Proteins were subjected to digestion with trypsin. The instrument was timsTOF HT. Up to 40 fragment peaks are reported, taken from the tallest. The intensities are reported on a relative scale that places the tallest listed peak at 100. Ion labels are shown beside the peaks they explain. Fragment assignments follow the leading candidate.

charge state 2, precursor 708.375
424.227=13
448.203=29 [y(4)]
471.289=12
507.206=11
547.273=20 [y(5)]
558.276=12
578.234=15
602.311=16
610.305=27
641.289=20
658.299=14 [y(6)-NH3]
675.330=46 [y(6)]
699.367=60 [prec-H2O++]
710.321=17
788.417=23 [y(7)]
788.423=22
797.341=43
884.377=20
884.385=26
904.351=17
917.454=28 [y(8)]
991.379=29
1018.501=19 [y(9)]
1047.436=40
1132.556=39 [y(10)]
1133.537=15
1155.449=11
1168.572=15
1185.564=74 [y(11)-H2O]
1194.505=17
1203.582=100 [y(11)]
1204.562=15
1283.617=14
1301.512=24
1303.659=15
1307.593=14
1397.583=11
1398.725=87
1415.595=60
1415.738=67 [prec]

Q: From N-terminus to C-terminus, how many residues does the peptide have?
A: 13 residues long.

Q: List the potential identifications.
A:
* IVANTEIQVGEDK (near certain, 99%)

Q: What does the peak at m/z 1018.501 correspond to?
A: Ion: y(9). m/z: 1018.501. Corresponds to the last 9 residues (TEIQVGEDK), charge 1+.